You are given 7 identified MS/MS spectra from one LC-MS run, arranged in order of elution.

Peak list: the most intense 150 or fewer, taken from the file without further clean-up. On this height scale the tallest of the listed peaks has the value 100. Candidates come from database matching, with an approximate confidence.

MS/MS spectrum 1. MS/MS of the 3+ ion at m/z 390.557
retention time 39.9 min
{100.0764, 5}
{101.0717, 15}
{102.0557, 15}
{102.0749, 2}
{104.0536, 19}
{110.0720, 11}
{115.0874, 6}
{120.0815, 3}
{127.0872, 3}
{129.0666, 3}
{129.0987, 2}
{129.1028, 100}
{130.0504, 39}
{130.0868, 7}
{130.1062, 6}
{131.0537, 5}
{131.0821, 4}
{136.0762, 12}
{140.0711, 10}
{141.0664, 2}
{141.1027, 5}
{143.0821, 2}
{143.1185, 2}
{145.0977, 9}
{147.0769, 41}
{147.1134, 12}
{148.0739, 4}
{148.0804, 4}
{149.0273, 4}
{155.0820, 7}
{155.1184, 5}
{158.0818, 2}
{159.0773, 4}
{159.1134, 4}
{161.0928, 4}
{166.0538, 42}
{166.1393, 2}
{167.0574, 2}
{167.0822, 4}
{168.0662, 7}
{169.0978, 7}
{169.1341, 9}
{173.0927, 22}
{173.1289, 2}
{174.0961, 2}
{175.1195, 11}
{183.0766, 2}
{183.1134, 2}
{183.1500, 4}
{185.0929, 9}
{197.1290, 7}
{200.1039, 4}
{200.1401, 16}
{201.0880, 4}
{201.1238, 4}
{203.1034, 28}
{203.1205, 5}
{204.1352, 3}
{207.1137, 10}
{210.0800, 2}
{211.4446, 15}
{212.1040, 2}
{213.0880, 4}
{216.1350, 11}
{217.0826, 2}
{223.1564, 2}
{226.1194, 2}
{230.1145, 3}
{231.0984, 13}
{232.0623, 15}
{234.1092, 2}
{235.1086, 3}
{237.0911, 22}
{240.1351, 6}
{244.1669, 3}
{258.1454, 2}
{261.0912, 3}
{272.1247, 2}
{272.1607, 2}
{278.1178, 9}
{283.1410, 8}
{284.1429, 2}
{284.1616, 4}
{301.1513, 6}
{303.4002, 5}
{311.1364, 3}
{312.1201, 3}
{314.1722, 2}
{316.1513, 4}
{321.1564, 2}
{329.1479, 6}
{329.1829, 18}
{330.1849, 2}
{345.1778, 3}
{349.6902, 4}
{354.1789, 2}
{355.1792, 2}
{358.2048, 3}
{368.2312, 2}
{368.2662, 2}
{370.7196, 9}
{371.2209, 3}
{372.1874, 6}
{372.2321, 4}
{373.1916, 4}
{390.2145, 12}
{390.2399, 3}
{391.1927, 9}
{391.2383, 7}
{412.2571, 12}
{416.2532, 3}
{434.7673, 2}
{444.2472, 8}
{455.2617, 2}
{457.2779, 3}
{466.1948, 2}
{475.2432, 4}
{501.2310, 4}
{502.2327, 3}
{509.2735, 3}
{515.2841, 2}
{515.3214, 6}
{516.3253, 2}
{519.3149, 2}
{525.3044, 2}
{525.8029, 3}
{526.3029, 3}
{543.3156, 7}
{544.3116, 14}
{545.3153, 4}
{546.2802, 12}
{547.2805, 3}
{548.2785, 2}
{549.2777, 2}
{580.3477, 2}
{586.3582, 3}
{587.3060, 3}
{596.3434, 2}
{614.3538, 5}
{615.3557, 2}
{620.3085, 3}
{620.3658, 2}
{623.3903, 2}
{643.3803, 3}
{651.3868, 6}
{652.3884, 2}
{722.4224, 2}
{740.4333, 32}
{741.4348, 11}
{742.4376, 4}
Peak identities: 161.0928 = y2+, 329.1829 = y4+, 457.2779 = y5+, 544.3116 = y6+, 643.3803 = y7+, 740.4333 = y8+, 370.7196 = y8++, 434.7673 = y9++, 231.0984 = b2+, 143.0821 = y2-H2O+, 526.3029 = y6-H2O+, 722.4224 = y8-H2O+, 525.8029 = y11-H2O++, 213.0880 = b2-H2O+, 509.2735 = b5-H2O+, 203.1034 = a2+, 102.0557 = immonium E, 330.1849 = y4+ 13C, 371.2209 = y8++ 13C, 545.3153 = y6+ 13C, 741.4348 = y8+ 13C, 742.4376 = y8+ 13C2
Plausible peptides:
#1 TEAKPVSKPAAA | 0.99
Theoretical neutral mass: 1168.6452 Da
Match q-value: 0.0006
From protein: MICOS complex subunit Mic60 (Mitofilin, P91928)
Species: Drosophila melanogaster
Peptide ends: one end was not made by the enzyme

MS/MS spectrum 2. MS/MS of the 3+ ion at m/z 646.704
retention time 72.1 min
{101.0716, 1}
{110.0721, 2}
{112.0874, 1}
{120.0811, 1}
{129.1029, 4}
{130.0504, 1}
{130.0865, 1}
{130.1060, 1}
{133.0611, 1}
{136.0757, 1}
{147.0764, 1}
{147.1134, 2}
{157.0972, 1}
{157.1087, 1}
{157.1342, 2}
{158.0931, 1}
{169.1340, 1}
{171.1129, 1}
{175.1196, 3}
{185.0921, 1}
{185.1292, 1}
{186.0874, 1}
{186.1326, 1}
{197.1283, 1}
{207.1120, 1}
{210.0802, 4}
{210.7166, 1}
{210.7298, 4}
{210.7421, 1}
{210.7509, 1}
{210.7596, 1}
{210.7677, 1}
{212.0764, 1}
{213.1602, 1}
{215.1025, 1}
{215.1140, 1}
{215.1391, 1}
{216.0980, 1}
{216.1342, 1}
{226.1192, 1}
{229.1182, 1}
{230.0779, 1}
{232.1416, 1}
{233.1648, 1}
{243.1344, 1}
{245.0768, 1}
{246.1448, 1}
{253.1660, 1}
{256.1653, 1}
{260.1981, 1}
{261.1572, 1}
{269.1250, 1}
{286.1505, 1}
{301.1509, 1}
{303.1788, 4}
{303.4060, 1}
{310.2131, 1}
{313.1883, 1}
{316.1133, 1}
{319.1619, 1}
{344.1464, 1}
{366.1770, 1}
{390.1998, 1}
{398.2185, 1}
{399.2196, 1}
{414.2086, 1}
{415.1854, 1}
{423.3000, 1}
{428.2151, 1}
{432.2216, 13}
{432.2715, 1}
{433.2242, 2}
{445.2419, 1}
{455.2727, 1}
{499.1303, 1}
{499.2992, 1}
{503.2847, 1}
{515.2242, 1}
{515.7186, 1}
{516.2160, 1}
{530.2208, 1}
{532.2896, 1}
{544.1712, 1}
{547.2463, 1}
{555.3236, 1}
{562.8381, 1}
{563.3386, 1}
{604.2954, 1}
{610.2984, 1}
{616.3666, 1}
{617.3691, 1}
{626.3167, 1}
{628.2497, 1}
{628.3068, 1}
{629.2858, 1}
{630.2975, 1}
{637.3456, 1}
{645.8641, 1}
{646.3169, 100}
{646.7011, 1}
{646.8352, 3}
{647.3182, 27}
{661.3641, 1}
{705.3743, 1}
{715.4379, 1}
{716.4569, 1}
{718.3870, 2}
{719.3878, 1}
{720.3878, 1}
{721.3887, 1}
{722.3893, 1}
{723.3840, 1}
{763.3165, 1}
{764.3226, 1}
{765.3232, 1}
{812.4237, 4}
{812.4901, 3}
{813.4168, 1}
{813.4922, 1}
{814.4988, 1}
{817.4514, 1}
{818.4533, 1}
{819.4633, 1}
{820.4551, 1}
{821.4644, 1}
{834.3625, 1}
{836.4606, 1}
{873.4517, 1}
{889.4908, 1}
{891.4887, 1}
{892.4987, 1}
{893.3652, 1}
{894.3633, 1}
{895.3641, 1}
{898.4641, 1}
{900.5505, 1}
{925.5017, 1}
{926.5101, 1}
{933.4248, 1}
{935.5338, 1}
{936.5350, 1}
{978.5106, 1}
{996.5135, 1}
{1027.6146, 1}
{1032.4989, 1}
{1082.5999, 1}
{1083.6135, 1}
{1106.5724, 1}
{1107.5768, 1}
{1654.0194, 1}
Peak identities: 147.1134 = y1+, 319.1619 = y3+, 390.1998 = y4+, 503.2847 = y5+, 616.3666 = y6+, 715.4379 = y7+, 812.4901 = y8+, 1027.6146 = y10+, 562.8381 = y11++, 499.2992 = b5+, 812.4237 = b8+, 996.5135 = b10+, 129.1029 = y1-H2O+, 130.0865 = y1-NH3+, 301.1509 = y3-H2O+, 253.1660 = b2-NH3+, 978.5106 = b10-H2O+, 1107.5768 = b11-NH3+, 112.0874 = immonium R-NH3, 130.1060 = y1-H2O+ 13C, 563.3386 = y11++ 13C, 617.3691 = y6+ 13C, 813.4922 = y8+ 13C, 814.4988 = y8+ 13C2
Plausible peptides:
#1 LRGATPTDPSKPVLLAGDK isolated at M+2 | 0.99
Theoretical neutral mass: 1935.0789 Da
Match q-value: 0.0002

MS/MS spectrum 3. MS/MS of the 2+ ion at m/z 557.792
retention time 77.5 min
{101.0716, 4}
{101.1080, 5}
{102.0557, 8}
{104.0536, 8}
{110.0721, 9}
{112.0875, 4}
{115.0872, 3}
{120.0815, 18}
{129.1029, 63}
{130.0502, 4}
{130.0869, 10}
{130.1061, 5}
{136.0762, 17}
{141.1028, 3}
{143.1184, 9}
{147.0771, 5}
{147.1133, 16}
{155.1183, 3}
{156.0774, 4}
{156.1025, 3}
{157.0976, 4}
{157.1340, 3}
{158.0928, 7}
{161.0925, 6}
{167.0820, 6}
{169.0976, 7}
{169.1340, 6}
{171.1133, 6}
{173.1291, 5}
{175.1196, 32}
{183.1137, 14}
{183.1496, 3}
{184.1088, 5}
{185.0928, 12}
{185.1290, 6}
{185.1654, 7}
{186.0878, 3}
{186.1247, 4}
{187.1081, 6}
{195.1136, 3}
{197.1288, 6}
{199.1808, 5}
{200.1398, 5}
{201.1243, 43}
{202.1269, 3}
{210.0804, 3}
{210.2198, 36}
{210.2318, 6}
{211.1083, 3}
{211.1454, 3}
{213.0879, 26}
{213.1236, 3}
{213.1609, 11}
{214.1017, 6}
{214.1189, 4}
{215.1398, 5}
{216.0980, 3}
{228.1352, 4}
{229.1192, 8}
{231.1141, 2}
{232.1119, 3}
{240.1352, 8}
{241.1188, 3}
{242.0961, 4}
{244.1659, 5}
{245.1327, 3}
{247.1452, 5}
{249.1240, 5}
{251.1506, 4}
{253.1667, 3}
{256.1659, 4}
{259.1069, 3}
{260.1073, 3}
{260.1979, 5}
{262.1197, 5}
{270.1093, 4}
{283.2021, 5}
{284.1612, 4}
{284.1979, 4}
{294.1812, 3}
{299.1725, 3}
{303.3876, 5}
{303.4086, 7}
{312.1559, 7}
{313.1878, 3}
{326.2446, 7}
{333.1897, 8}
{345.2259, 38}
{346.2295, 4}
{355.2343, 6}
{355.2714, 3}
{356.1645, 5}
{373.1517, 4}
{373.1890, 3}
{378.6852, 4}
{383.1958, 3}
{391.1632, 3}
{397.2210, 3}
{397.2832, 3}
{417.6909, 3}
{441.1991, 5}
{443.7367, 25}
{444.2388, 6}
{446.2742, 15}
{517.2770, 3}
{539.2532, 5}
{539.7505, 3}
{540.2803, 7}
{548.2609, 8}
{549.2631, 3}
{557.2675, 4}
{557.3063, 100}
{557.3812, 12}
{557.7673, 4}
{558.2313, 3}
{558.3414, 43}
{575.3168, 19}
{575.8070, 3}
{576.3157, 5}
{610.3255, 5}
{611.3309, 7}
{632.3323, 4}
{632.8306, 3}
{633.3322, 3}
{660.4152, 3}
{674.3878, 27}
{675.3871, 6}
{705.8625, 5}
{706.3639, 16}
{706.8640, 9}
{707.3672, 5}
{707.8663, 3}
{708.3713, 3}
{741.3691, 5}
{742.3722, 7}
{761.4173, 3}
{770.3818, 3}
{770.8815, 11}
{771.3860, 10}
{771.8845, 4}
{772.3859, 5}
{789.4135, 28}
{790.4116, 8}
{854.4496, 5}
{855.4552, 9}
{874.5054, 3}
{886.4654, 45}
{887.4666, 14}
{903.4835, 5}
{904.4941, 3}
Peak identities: 175.1196 = y1+, 333.1897 = y3+, 446.2742 = y4+, 575.3168 = y5+, 674.3878 = y6+, 789.4135 = y7+, 886.4654 = y8+, 443.7367 = y8++, 229.1192 = b2+, 441.1991 = b4+, 158.0928 = y1-NH3+, 211.1083 = b2-H2O+, 102.0557 = a1+, 201.1243 = a2+, 312.1559 = VPD internal, 112.0875 = immonium R-NH3, 202.1269 = a2+ 13C, 444.2388 = y8++ 13C, 576.3157 = y5+ 13C, 675.3871 = y6+ 13C, 790.4116 = y7+ 13C, 887.4666 = y8+ 13C
Plausible peptides:
#1 EVPDVELGTR | 0.99
Theoretical neutral mass: 1113.5666 Da
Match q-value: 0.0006
From protein: Heat shock protein 75 kDa, mitochondrial (Trap1, A1Z6L9)
Species: Drosophila melanogaster
Peptide ends: one end was not made by the enzyme

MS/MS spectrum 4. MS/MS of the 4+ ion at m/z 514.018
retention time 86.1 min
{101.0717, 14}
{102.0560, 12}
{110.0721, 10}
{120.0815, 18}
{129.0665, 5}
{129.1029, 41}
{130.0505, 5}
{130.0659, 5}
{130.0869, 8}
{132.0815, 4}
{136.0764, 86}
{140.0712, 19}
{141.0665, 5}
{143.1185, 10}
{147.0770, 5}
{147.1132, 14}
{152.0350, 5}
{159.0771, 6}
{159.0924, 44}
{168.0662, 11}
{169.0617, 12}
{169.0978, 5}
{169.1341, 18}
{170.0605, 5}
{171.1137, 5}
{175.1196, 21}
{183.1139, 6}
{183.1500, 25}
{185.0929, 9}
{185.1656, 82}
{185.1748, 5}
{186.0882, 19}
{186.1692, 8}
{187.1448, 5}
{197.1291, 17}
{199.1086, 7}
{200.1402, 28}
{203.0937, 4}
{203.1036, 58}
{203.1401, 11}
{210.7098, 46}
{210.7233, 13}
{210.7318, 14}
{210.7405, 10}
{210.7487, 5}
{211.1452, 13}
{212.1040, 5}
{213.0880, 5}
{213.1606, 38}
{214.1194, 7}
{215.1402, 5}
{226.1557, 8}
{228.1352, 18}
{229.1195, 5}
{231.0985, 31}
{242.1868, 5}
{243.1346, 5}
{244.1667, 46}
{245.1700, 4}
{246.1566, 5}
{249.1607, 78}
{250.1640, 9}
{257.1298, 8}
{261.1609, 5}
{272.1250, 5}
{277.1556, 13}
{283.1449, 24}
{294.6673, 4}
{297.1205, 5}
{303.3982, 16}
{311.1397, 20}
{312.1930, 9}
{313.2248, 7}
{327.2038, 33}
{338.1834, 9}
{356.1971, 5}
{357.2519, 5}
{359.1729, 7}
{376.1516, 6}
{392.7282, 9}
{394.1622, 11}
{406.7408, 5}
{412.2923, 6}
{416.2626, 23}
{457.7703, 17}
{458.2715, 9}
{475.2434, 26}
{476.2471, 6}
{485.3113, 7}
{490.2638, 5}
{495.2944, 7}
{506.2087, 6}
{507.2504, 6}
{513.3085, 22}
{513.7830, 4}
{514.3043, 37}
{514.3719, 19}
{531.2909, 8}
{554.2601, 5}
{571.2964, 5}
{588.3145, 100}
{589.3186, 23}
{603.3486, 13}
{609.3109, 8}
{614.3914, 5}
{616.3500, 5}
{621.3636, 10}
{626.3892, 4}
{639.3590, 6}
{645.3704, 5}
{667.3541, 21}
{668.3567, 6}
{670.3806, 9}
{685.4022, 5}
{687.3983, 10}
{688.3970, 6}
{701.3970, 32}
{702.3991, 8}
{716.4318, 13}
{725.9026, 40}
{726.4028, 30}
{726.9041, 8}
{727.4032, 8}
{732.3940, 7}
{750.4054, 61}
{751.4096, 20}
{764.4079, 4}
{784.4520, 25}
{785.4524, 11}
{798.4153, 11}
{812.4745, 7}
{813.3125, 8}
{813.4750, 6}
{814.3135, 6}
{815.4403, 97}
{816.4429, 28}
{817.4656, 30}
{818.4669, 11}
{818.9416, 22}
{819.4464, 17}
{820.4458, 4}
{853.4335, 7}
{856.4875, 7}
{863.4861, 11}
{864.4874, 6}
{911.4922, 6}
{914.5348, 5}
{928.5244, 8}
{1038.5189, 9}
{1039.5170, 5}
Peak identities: 175.1196 = y1+, 338.1834 = y2+, 475.2434 = y3+, 294.6673 = y4++, 687.3983 = y5+, 784.4520 = y6+, 392.7282 = y6++, 725.9026 = y13++, 818.9416 = y14++, 231.0985 = b2+, 571.2964 = y4-NH3+, 213.0880 = b2-H2O+, 203.1036 = a2+, 186.0882 = GGA internal, 101.0717 = immonium Q, 102.0560 = immonium E, 110.0721 = immonium H, 136.0764 = immonium Y, 159.0924 = immonium W, 476.2471 = y3+ 13C, 688.3970 = y5+ 13C, 726.4028 = y13++ 13C, 726.9041 = y13++ 13C2, 727.4032 = y13++ 13C3, 785.4524 = y6+ 13C, 819.4464 = y14++ 13C
Plausible peptides:
#1 TEGQWPVRGGAEPVIHYR isolated at M+1 | 0.95
Theoretical neutral mass: 2051.0337 Da
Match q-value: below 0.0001
From protein: Probable cytochrome P450 12c1, mitochondrial (Cyp12c1, Q9VVR9)
Species: Drosophila melanogaster

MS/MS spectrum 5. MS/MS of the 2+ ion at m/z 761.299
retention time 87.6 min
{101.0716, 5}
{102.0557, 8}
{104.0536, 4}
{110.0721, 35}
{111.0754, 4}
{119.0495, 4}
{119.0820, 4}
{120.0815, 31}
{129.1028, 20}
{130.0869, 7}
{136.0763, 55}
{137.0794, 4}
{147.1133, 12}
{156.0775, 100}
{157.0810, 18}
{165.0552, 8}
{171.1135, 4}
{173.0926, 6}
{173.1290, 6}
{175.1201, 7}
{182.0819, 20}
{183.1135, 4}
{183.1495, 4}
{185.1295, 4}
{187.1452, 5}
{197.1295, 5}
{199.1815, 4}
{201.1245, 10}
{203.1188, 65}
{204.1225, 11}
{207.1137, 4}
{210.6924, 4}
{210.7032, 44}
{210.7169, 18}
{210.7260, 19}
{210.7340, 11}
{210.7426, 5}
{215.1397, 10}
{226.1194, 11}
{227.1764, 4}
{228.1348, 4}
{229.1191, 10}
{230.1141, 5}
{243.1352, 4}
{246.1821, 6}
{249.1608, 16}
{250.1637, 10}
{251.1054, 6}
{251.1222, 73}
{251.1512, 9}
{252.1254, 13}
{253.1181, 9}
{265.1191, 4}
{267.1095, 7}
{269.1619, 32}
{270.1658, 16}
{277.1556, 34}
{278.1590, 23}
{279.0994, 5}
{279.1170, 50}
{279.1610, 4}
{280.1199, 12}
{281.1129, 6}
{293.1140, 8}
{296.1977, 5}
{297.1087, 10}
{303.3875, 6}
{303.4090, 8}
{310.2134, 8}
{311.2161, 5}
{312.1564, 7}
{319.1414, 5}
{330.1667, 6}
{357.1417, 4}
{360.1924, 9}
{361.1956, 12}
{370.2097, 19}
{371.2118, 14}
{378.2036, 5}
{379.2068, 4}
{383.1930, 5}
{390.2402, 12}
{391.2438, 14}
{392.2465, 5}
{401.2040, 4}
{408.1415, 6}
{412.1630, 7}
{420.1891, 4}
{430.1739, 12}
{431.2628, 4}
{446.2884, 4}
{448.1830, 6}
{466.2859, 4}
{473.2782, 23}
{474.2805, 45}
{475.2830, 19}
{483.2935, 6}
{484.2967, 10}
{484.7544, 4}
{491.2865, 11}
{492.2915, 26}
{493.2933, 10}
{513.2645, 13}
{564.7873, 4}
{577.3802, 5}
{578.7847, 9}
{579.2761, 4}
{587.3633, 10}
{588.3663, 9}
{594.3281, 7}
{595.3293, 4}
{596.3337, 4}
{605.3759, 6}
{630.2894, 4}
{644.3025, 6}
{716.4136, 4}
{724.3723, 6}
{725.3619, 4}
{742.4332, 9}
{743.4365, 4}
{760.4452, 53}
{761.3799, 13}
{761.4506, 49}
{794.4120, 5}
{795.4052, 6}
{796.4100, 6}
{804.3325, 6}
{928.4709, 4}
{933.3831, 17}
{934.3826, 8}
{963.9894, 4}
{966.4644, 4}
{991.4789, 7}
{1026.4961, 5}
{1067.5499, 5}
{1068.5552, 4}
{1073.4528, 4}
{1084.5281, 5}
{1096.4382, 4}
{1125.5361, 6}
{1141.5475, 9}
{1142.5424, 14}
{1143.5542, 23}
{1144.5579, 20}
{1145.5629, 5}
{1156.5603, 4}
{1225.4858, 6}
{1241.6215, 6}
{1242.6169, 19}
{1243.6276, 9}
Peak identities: 182.0819 = y1+, 297.1087 = y2+, 267.1095 = b2+, 430.1739 = b3+, 644.3025 = b5+, 804.3325 = b6+, 933.3831 = b7+, 1096.4382 = b8+, 1225.4858 = b9+, 279.0994 = y2-H2O+, 408.1415 = y3-H2O+, 412.1630 = b3-H2O+, 102.0557 = immonium E, 110.0721 = immonium H, 136.0763 = immonium Y, 111.0754 = immonium H 13C, 137.0794 = immonium Y 13C, 934.3826 = b7+ 13C
Plausible peptides:
#1 HEYLTC(cam)EYEDY | 0.90
Theoretical neutral mass: 1520.5766 Da
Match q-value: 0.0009
From protein: NADH dehydrogenase [ubiquinone] 1 beta subcomplex subunit 7 (ND-B18, Q9VXZ0)
Species: Drosophila melanogaster
Peptide ends: one end was not made by the enzyme

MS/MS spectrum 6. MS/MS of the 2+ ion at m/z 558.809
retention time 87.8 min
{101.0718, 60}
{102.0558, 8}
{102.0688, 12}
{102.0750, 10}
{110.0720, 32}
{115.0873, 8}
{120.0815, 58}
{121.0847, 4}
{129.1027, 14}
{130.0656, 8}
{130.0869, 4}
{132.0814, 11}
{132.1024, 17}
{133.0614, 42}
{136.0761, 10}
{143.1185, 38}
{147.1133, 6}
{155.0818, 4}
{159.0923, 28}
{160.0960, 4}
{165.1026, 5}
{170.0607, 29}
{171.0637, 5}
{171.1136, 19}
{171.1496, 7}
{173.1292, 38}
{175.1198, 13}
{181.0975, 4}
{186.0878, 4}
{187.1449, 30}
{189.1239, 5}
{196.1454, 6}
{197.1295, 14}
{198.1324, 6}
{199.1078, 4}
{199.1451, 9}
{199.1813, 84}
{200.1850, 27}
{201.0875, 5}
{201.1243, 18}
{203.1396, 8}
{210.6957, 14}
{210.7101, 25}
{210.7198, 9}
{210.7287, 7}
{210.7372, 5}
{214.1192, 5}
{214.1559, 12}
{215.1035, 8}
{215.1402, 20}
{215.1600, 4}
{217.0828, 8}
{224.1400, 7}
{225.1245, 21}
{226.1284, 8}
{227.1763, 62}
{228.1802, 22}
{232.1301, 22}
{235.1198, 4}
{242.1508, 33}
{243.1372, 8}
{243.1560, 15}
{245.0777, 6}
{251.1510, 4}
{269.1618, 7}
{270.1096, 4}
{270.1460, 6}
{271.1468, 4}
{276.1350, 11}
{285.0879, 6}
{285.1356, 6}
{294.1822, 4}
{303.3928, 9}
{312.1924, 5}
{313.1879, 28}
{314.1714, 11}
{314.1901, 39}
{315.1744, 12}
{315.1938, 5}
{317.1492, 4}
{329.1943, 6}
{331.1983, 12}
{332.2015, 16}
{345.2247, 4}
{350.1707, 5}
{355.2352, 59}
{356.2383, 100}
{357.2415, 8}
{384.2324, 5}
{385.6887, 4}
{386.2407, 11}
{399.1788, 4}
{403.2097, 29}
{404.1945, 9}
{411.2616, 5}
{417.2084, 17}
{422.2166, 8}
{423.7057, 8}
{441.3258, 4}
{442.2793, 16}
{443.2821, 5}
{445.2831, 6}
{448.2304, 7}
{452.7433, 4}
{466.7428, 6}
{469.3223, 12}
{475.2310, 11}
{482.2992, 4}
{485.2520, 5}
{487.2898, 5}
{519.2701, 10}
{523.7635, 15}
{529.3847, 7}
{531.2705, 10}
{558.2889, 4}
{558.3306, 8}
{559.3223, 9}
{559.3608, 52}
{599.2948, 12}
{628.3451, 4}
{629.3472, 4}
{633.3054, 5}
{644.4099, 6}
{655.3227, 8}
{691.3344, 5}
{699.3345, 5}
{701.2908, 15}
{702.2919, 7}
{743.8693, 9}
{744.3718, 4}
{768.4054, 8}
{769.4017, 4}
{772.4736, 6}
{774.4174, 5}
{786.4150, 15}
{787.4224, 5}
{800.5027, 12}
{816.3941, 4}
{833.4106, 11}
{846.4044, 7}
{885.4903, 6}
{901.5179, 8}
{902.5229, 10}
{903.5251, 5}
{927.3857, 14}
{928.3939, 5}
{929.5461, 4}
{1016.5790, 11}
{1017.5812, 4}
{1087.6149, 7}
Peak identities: 133.0614 = y1+, 232.1301 = y2+, 331.1983 = y3+, 276.1350 = b2+, 404.1945 = b3+, 475.2310 = b4+, 786.4150 = b7+, 885.4903 = b8+, 214.1192 = y2-H2O+, 215.1035 = y2-NH3+, 313.1879 = y3-H2O+, 314.1714 = y3-NH3+, 655.3227 = b6-H2O+, 768.4054 = b7-H2O+, 101.0718 = immonium Q, 120.0815 = immonium F, 102.0750 = immonium Q 13C, 121.0847 = immonium F 13C, 769.4017 = b7-H2O+ 13C, 787.4224 = b7+ 13C
Plausible peptides:
#1 FQQAPTIVVN | 0.85
#2 something unlisted | 0.15
Theoretical neutral mass: 1115.5975 Da
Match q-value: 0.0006
Peptide ends: one end was not made by the enzyme

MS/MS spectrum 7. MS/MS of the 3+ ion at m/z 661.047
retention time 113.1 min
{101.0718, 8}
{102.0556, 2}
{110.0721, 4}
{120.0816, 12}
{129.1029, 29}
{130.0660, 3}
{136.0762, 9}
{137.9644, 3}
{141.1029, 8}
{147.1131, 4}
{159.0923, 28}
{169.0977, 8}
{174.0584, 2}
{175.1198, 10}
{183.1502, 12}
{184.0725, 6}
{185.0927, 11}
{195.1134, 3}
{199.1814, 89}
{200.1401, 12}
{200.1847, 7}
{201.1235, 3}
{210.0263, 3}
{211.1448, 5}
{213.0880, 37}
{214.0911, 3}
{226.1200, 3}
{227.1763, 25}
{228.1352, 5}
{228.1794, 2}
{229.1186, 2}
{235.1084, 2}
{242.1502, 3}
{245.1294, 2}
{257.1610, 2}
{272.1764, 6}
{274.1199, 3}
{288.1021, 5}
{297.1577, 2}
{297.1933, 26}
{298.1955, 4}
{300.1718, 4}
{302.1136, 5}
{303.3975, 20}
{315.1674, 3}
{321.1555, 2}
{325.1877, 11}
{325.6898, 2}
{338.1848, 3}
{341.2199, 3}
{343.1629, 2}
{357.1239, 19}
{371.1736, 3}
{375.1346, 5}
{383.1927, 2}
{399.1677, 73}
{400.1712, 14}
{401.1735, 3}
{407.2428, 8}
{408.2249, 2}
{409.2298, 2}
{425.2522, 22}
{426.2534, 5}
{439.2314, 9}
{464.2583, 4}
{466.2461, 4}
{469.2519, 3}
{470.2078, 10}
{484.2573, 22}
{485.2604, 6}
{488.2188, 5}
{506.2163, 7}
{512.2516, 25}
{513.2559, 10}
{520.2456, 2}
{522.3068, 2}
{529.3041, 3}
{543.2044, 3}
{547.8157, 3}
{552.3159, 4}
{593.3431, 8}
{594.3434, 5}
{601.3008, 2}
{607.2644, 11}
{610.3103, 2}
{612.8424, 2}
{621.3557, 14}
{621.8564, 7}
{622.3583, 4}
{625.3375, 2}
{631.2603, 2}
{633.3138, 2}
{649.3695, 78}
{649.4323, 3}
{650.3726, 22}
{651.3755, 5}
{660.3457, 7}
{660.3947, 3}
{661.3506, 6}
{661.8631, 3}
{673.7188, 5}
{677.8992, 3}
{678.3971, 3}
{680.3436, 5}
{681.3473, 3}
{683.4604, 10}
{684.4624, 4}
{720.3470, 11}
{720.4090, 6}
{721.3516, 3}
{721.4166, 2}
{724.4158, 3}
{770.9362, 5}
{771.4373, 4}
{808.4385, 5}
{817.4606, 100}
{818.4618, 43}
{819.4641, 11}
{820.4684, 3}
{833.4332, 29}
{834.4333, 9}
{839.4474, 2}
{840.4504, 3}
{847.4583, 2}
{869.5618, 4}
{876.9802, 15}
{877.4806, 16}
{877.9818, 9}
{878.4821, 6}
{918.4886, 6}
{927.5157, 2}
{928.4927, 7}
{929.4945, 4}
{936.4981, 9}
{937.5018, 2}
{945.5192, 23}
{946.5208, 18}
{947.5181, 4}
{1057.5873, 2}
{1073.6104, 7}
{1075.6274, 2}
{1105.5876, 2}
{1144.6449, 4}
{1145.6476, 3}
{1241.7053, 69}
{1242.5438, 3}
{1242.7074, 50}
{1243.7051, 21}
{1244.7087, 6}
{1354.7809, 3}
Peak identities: 175.1198 = y1+, 338.1848 = y2+, 439.2314 = y3+, 552.3159 = y4+, 649.3695 = y5+, 325.1877 = y5++, 720.4090 = y6+, 817.4606 = y7+, 945.5192 = y8+, 1073.6104 = y9+, 1144.6449 = y10+, 1241.7053 = y11+, 621.3557 = y11++, 1354.7809 = y12+, 677.8992 = y12++, 876.9802 = y15++, 227.1763 = b2+, 625.3375 = b5+, 321.1555 = y2-NH3+, 927.5157 = y8-H2O+, 928.4927 = y8-NH3+, 464.2583 = y8-H2O++, 612.8424 = y11-NH3++, 199.1814 = a2+, 141.1029 = PA-CO internal, 169.0977 = PA internal, 183.1502 = IP-CO internal, 185.0927 = PD-CO internal, 200.1401 = AK internal, 211.1448 = IP internal, 213.0880 = PD internal, 226.1200 = QP internal, 257.1610 = KQ internal, 272.1764 = WL-CO internal, 274.1199 = DW-CO internal, 297.1577 = QPA internal, 297.1933 = PAK internal, 300.1718 = WL internal, 302.1136 = DW internal, 399.1677 = PDW internal, 425.2522 = PAKQ internal, 512.2516 = IPDW internal, 522.3068 = PAKQP internal, 593.3431 = PAKQPA internal, 680.3436 = PDWLPA internal, 101.0718 = immonium Q, 136.0762 = immonium Y, 159.0923 = immonium W, 200.1847 = a2+ 13C, 214.0911 = PD internal 13C, 228.1794 = b2+ 13C, 298.1955 = PAK internal 13C, 325.6898 = y5++ 13C, 400.1712 = PDW internal 13C, 401.1735 = PDW internal 13C2, 426.2534 = PAKQ internal 13C, 513.2559 = IPDW internal 13C, 594.3434 = PAKQPA internal 13C, 621.8564 = y11++ 13C, 622.3583 = y11++ 13C2, 650.3726 = y5+ 13C, 651.3755 = y5+ 13C2, 678.3971 = y12++ 13C, 681.3473 = PDWLPA internal 13C, 721.4166 = y6+ 13C, 818.4618 = y7+ 13C, 819.4641 = y7+ 13C2, 820.4684 = y7+ 13C3, 877.4806 = y15++ 13C, 877.9818 = y15++ 13C2, 878.4821 = y15++ 13C3, 929.4945 = y8-NH3+ 13C, 946.5208 = y8+ 13C, 947.5181 = y8+ 13C2, 1145.6476 = y10+ 13C, 1242.7074 = y11+ 13C, 1243.7051 = y11+ 13C2, 1244.7087 = y11+ 13C3
Plausible peptides:
#1 IIPDWLPAKQPAPITYR isolated at M+2 | 0.99
Theoretical neutral mass: 1978.1040 Da
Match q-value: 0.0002
From protein: Large ribosomal subunit protein mL45 (mRpL45, Q9VCX3)
Species: Drosophila melanogaster

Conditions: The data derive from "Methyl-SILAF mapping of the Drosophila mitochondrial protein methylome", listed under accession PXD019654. Sample species: Drosophila melanogaster. The protease used was trypsin. Fragmentation | HCD.